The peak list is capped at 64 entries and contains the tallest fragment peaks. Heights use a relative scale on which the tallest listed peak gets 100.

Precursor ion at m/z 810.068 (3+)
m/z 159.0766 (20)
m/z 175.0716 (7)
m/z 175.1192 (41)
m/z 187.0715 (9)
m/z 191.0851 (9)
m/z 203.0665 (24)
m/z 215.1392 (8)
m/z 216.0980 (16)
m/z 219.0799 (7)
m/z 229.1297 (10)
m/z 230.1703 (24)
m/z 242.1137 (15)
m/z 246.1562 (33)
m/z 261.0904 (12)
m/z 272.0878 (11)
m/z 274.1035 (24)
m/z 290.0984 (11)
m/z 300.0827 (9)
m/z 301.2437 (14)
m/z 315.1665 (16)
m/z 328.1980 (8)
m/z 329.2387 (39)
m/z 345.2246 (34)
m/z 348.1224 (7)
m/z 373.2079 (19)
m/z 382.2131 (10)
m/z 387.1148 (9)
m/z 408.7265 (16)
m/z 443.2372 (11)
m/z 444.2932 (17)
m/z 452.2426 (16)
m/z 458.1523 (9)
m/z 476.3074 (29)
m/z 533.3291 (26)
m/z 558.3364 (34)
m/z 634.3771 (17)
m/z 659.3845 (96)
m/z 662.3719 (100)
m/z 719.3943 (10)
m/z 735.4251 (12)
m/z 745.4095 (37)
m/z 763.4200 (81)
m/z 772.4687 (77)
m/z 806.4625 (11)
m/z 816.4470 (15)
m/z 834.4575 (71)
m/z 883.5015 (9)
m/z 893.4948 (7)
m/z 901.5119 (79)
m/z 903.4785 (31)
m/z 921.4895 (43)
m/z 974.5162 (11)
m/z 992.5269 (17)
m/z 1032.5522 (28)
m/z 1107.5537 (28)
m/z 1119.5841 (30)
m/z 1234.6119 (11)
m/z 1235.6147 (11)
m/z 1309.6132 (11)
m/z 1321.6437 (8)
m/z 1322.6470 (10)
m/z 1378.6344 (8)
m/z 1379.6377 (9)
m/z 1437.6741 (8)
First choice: (+229.16)-VFGETASADSDSMEITNVVAR
Confidence: 99%
Mods: a TMT 6/10/11-plex tag on the N-terminus
Monoisotopic mass: 2427.1791 Da
Explained intensity: 91%
Cleavages seen: 20 of 20
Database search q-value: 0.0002
Protein: Probable cytochrome P450 6a20 (Cyp6a20, Q9V773)
Measured neutral mass: 2427.182 Da
Peak identities:
- b_4, 662.3719
- y_6, 659.3845
- b_5, 763.4200
- y_8, 901.5119
- y_7, 772.4687
- b_6, 834.4575
- b_7, 921.4895
- y_1, 175.1192
- b_1, 329.2387
- b_5-H2O, 745.4095
- y_3, 345.2246
- y_5, 558.3364
- y_2, 246.1562
- b_7-H2O, 903.4785
- y_10, 1119.5841
- b_2, 476.3074
- b_9, 1107.5537
- y_9, 1032.5522
- b_3, 533.3291
- internal SAD, 274.1035
- internal DS, 203.0665
- whole tag, 230.1703
- internal AS, 159.0766
- a_4, 634.3771
- y_4, 444.2932
- b_8, 992.5269
- internal TNV, 315.1665
- internal TN, 216.0980
- b_6-H2O, 816.4470
- a_1, 301.2437
- internal ME, 261.0904
- a_5, 735.4251
- y_11 iso1, 1235.6147
- y_11, 1234.6119
- a_6, 806.4625
- internal SDS-H2O, 272.0878
- b_8-H2O, 974.5162
- b_11, 1309.6132
- internal SDS, 290.0984
- y_12 iso1, 1322.6470
- y_2-NH3, 229.1297
- internal SM-CO, 191.0851
- b_12-H2O iso1, 1379.6377
- internal GE, 187.0715
- y_8-H2O, 883.5015
- y_12, 1321.6437
- internal IT, 215.1392
- y_3-NH3, 328.1980
- b_12-H2O, 1378.6344
- internal DS-CO, 175.0716
- internal SM, 219.0799
- internal SME, 348.1224
- a_7, 893.4948

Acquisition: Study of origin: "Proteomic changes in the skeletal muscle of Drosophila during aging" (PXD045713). Source species: Drosophila melanogaster. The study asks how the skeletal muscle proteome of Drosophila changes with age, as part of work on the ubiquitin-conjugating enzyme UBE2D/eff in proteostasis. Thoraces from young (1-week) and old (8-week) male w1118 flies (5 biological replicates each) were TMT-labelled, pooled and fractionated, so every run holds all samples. Sample details: run type: fraction series; strain: w1118; material: thorax (skeletal muscle), male; mixed conditions: age 1 week and 8 weeks; fraction: 12. The protease used was trypsin. For these measurements the instrument was Orbitrap Fusion and fragmentation was done by HCD.